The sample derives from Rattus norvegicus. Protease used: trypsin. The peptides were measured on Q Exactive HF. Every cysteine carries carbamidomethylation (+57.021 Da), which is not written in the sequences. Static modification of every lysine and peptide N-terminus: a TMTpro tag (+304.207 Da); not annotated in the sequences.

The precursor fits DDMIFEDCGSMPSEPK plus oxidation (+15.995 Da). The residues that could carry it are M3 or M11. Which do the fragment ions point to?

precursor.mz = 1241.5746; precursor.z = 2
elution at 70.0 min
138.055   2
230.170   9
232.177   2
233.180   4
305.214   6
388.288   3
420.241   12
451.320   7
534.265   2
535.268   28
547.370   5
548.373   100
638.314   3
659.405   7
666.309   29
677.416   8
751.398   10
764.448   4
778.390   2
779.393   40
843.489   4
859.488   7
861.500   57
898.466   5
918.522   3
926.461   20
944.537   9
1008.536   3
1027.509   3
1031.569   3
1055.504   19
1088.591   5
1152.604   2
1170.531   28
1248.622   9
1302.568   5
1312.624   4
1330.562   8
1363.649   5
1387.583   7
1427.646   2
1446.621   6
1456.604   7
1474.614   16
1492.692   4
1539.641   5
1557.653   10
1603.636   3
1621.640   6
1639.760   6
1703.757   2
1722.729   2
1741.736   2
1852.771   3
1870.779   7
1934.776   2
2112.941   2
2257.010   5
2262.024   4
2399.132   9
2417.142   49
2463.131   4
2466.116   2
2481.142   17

Placement on M11 fits b3 at 666.309, b4 at 779.393 and b7 at 1170.531; placement on M3 does not. M11 bears the modification, and the peptide is DDMIFEDCGSM(ox)PSEPK.

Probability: 99%
Identified fragments: 451.320 y1 +K, 548.373 y2 +P, 677.416 y3 +E, 764.448 y4 +S, 861.500 y5 +P, 1008.536 y6 +M(ox), 1312.624 y9 +CGS, 1427.646 y10 +D, 1703.757 y12 +FE, 420.241 b1 +D, 535.268 b2 +D, 666.309 b3 +M, 779.393 b4 +I, 926.461 b5 +F, 1055.504 b6 +E, 1170.531 b7 +D, 1330.562 b8 +C, 1387.583 b9 +G, 1474.614 b10 +S, 1621.640 b11 +M(ox), 1934.776 b14 +PSE, 659.405 y3-H2O, 843.489 y5-H2O, 944.537 y6-CH4SO, 1031.569 y7-CH4SO, 1088.591 y8-CH4SO, 1248.622 y9-CH4SO, 1363.649 y10-CH4SO, 1492.692 y11-CH4SO, 1639.760 y12-CH4SO, 1456.604 b10-H2O, 1557.653 b11-CH4SO, 1603.636 b11-H2O, 1741.736 b13-CH4SO, 1870.779 b14-CH4SO, 638.314 a3, 751.398 a4, 898.466 a5, 1027.509 a6, 1302.568 a8, 1446.621 a10, 305.214 tag ion